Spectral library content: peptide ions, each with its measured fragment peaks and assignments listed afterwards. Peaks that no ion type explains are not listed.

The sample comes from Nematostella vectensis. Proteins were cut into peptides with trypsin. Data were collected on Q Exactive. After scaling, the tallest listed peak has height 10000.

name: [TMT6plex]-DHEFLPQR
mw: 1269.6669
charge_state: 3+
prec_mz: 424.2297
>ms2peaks
102.055 -> 5996 "immonium E" / 110.071 -> 10000 "immonium H" / 112.087 -> 631 "immonium R-NH3" / 120.080 -> 5981 "immonium F" / 158.091 -> 1031 "y1-NH3+" / 175.118 -> 6885 "y1+" / 226.117 -> 1946 "internal PQ" / 230.169 -> 6792 "tag ion"
267.107 -> 1102 "internal HE" / 303.176 -> 2642 "y2+" / 345.195 -> 4243 "b1+" / 400.228 -> 7759 "y3+" / 454.259 -> 7920 "a2+" / 482.254 -> 9697 "b2+" / 513.310 -> 1863 "y4+" / 583.301 -> 1595 "a3+"
611.295 -> 7920 "b3+" / 660.379 -> 1737 "y5+" / 730.369 -> 1605 "a4+" / 758.362 -> 1803 "b4+"
END
Reliability: near certain

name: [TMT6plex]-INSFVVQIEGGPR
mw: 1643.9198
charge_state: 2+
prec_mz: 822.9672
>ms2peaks
101.071 -> 420 "immonium Q" / 102.055 -> 300 "immonium E" / 112.087 -> 567 "immonium R-NH3" / 120.081 -> 1055 "immonium F" / 175.118 -> 1281 "y1+" / 230.169 -> 10000 "tag ion" / 255.144 -> 1403 "y2-NH3+" / 272.171 -> 262 "y2+"
312.165 -> 746 "y3-NH3+" / 315.258 -> 2258 "a1+" / 327.201 -> 334 "internal VVQ" / 343.253 -> 2252 "b1+" / 369.187 -> 696 "y4-NH3+" / 386.213 -> 2600 "y4+" / 429.301 -> 276 "a2+" / 457.296 -> 770 "b2+"
515.256 -> 341 "y5+" / 516.332 -> 314 "a3+" / 544.327 -> 981 "b3+" / 628.339 -> 289 "y6+" / 756.397 -> 328 "y7+" / 855.467 -> 606 "y8+" / 889.532 -> 677 "b6+" / 954.531 -> 435 "y9+"
1017.588 -> 806 "b7+" / 1101.607 -> 333 "y10+" / 1188.628 -> 378 "y11+" / 1302.677 -> 1017 "y12+"
END
Reliability: near certain

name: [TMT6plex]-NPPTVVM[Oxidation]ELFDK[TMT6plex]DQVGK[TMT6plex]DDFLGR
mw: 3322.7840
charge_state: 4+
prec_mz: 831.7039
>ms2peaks
102.055 -> 616 "immonium E" / 120.081 -> 1694 "immonium F" / 175.119 -> 2480 "y1+" / 230.170 -> 9488 "tag ion" / 298.175 -> 602 "internal PTV" / 316.217 -> 2567 "a1+" / 344.212 -> 10000 "b1+" / 395.228 -> 799 "internal PPTV"
441.265 -> 847 "b2+" / 492.292 -> 5522 "y4+" / 607.317 -> 3292 "y5+" / 621.355 -> 865 "b4-H2O+" / 639.364 -> 1685 "b4+" / 710.438 -> 819 "a5+" / 720.421 -> 1116 "b5-H2O+" / 738.432 -> 3531 "b5+"
809.504 -> 1334 "a6+" / 837.506 -> 1488 "b6+" / 994.195 -> 1179 "y22+++" / 1136.622 -> 1381 "y8+" / 1345.743 -> 872 "y10-H2O+" / 1363.749 -> 4030 "y10+" / 1424.766 -> 772 "b11-CH4SO+" / 1478.774 -> 756 "y11+"
1836.033 -> 6132 "y12+" / 1897.041 -> 1326 "b13-CH4SO+" / 1951.054 -> 830 "y13+" / 2098.131 -> 2264 "y14+" / 2211.207 -> 1843 "y15+" / 2340.259 -> 714 "y16+" / 2423.291 -> 1682 "y17-CH4SO+" / 2522.359 -> 618 "y18-CH4SO+"
2653.478 -> 927 "b18-CH4SO+" / 2768.502 -> 1722 "b19-CH4SO+" / 2819.535 -> 1862 "y21-CH4SO+" / 2916.581 -> 3834 "y22-CH4SO+"
END
Reliability: near certain